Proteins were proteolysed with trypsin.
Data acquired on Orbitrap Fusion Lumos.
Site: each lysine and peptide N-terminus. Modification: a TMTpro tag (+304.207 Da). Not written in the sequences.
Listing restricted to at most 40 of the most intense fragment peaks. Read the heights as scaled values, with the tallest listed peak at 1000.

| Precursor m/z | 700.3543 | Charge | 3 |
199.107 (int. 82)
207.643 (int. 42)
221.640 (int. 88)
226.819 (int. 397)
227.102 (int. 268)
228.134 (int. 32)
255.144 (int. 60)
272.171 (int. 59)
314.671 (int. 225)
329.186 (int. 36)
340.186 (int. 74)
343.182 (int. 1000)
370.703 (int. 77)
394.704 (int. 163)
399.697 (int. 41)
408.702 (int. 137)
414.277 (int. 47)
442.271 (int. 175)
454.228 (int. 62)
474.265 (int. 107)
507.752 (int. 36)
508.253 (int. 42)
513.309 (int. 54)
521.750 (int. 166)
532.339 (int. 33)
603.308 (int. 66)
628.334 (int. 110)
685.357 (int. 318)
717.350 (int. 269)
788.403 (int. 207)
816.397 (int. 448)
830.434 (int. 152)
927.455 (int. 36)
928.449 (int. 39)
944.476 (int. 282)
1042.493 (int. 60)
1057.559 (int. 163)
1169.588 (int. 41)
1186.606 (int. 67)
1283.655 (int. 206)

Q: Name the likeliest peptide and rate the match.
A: HADGMPEININETTPR - 99%

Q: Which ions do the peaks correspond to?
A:
| m/z | ion |
|---|---|
| 199.11 | TP internal |
| 221.64 | b1 2+ |
| 227.10 | PE internal |
| 228.13 | IN internal |
| 255.14 | y2-NH3 |
| 272.17 | y2 |
| 314.67 | b3 2+ |
| 340.19 | PEI internal |
| 343.18 | b4 2+ |
| 399.70 | b5-H2O 2+ |
| 408.70 | b5 2+ |
| 414.28 | a1 |
| 442.27 | b1 |
| 454.23 | PEIN internal |
| 474.27 | y4 |
| 513.31 | b2 |
| 521.75 | b7 2+ |
| 603.31 | y5 |
| 628.33 | b3 |
| 685.36 | b4 |
| 717.35 | y6 |
| 788.40 | a5 |
| 816.40 | b5 |
| 830.43 | y7 |
| 927.46 | y8-NH3 |
| 944.48 | y8 |
| 1042.49 | b7 |
| 1057.56 | y9 |
| 1186.61 | y10 |
| 1283.66 | y11 |

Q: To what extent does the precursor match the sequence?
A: -1.3 ppm, based on a calculated m/z of 700.3552.